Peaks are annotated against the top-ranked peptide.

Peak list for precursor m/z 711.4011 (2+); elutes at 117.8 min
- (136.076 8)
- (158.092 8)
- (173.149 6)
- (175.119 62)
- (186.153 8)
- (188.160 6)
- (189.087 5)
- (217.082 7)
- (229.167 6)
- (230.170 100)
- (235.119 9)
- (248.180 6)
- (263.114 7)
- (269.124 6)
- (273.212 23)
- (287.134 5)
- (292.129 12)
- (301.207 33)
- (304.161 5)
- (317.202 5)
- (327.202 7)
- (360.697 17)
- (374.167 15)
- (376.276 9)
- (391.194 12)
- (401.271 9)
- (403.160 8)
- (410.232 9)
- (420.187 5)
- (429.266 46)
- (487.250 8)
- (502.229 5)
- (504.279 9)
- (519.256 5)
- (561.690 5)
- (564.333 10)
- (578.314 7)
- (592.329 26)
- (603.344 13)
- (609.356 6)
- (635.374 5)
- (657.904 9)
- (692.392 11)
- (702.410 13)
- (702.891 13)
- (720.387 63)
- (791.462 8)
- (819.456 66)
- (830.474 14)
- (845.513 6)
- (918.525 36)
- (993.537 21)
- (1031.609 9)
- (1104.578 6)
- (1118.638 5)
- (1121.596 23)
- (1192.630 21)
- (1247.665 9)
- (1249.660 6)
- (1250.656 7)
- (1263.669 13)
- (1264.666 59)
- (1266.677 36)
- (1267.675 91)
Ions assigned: 175.12 (y1); 304.16 (y2); 391.19 (y3); 504.28 (y4); 603.34 (y5); 702.41 (y6); 830.47 (y7); 993.54 (y8); 1121.60 (y9); 301.21 (b1); 429.27 (b2); 592.33 (b3); 720.39 (b4); 819.46 (b5); 918.53 (b6); 1031.61 (b7); 1118.64 (b8); 158.09 (y1-NH3); 287.13 (y2-NH3); 374.17 (y3-NH3); 487.25 (y4-NH3); 273.21 (a1); 401.27 (a2); 564.33 (a3); 692.39 (a4); 791.46 (a5); 702.89 (precursor-NH3(2+)); 189.09 (internal SE-CO); 217.08 (internal SE); 292.13 (internal QY); 327.20 (internal QVV); 420.19 (internal QYQ); 519.26 (internal QYQV); 136.08 (immonium Y); 230.17 (cleaved tag)
Peptide: (tmt)-AQYQVVLSER (secure, 99%)
Mods: a TMT 6/10/11-plex tag on the N-terminus
Elemental formula: C60[13C]4H105N16[15N]O19
Calculated mass: 1420.7877 Da
Explained intensity: 64%
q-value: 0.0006
Source protein: Nicotinate phosphoribosyltransferase (NAPRT, Q6XQN6)
Taxon: Homo sapiens
Precursor neutral mass: 1420.788 Da

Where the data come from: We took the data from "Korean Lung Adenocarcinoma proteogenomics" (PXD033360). Species of origin: Homo sapiens. The protease here was trypsin. Instrument and fragmentation method: Q Exactive, HCD.